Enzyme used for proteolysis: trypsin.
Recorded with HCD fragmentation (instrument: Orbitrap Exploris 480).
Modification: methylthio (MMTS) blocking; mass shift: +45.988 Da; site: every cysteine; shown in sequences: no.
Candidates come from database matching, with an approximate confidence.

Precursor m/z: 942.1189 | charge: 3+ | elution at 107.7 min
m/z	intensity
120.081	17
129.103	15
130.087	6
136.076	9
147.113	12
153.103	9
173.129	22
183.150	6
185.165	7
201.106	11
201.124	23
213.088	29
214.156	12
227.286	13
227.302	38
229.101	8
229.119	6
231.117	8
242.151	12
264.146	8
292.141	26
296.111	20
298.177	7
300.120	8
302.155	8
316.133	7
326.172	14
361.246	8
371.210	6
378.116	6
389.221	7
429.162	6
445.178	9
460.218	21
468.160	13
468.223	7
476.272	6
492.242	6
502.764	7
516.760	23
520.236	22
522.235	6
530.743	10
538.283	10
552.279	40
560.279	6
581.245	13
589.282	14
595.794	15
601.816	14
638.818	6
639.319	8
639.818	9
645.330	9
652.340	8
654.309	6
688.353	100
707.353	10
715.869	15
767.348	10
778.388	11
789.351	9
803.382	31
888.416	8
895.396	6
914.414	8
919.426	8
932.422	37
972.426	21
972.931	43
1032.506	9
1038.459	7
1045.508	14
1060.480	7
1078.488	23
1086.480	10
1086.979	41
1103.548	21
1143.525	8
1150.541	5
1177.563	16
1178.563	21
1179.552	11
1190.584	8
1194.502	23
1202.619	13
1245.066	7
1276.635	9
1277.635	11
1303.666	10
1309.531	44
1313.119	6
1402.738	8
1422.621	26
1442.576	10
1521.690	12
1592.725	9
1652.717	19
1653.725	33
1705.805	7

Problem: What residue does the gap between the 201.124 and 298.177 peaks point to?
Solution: Taking the difference yields 97.053, in agreement with proline (P), residue mass 97.053.

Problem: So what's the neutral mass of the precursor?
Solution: Taking the proton mass 1.00728 off the m/z and then multiplying by 3 gives 2823.335 Da.

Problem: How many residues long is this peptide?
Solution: It contains 25 residues.

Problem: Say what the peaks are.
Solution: y1 147.11, y3 361.25, y4 476.27, y6 688.35, y7 803.38, y8 932.42, y9 1045.51, y10 1194.50, y11 1309.53, y12 1422.62, y13 1521.69, y14 1592.73, y15 1705.81, b2 201.12, b3 298.18, b10 2+ 560.28, b12 1303.67, b12 2+ 652.34, b13 1402.74, y1-H2O 129.10, y1-NH3 130.09, y8-H2O 914.41, a2 173.13, SPD internal 300.12, PDI internal 326.17, IDC internal 378.12, PDDT internal 429.16, PDIAEQ internal 654.31

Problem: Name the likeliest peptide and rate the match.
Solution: ISPDIAEQHQLAVIDCLEDPDDTLK, 99%